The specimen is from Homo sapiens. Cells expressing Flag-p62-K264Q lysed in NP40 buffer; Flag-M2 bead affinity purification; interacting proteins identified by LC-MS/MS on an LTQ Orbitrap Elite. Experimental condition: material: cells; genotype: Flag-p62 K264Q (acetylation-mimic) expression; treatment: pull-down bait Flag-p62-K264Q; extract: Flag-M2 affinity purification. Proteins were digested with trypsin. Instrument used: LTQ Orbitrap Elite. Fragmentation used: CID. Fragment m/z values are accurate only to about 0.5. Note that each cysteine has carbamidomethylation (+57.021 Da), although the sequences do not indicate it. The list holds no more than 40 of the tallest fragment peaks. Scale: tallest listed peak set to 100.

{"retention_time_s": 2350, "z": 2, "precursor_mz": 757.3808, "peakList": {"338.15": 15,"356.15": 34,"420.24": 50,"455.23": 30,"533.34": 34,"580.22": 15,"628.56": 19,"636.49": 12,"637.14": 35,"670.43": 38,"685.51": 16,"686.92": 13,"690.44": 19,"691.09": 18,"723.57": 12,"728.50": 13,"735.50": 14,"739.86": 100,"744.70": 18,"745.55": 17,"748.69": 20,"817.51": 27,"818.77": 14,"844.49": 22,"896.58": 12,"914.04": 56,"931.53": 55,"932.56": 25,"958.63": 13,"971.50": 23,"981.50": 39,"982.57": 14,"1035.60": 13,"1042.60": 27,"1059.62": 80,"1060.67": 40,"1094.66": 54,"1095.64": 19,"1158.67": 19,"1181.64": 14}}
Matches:
1) [Formyl]-NVNVQNFHISWK: very likely
Modified residues: formylation on the N-terminus; Theoretical neutral mass: 1512.7474 Da; Share of listed intensity explained: 62%; Cleavages seen: 9 of 11; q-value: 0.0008; Protein: Alpha-actinin-4 (ACTN4, O43707); Species: Homo sapiens
Peaks accounted for:
- 338.15: b3-H2O
- 356.15: b3
- 420.24: y3
- 455.23: b4
- 533.34: y4
- 637.14: y10 2+
- 670.43: y5
- 748.69: precursor-H2O 2+
- 817.51: y6
- 844.49: b7
- 931.53: y7
- 932.56: y7 isotope
- 981.50: b8
- 982.57: b8 isotope
- 1042.60: y8-NH3
- 1059.62: y8
- 1060.67: y8 isotope
- 1094.66: b9
- 1095.64: b9 isotope
- 1158.67: y9
- 1181.64: b10